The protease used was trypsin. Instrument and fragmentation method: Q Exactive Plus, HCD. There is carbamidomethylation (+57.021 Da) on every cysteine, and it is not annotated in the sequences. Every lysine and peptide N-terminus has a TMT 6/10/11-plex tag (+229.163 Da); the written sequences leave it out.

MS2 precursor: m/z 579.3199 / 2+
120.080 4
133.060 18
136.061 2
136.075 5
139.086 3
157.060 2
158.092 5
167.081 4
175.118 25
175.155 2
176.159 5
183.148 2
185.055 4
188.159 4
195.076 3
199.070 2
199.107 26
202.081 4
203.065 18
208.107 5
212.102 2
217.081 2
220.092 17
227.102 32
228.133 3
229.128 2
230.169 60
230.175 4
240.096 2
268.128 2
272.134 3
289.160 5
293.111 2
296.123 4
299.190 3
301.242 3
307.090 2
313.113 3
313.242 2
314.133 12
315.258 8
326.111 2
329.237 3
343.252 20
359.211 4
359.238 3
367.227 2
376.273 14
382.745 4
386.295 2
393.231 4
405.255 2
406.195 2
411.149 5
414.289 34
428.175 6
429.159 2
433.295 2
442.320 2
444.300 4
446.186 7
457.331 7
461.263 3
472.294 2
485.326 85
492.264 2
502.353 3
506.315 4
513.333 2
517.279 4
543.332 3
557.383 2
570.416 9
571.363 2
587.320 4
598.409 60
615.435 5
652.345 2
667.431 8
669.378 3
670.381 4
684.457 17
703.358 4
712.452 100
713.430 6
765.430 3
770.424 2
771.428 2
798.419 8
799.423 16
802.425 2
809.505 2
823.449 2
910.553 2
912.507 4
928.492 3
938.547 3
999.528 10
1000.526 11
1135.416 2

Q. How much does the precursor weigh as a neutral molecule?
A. Neutral mass: 1156.625 Da; formula: (m/z − 1.00728) × 2.

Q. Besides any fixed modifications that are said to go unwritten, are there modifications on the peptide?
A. None to report.

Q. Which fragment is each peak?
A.
133.060: y1
220.092: y2
446.186: y4
343.252: b1
414.289: b2
485.326: b3
598.409: b4
712.452: b5
809.505: b6
938.547: b7
202.081: y2-H2O
203.065: y2-NH3
428.175: y4-H2O
429.159: y4-NH3
315.258: a1
386.295: a2
457.331: a3
570.416: a4
684.457: a5
910.553: a7
199.070: internal ES-H2O
199.107: internal PE-CO
212.102: internal NP
217.081: internal ES
227.102: internal PE
228.133: internal LN
296.123: internal PES-H2O
314.133: internal PES
230.169: whole tag

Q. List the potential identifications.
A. LAALNPESN
Confidence: confident

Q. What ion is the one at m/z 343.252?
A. The peak at m/z 343.252 is assigned to b1, which represents the first residue (L), charge 1+.

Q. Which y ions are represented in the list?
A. y1, y2 and y4.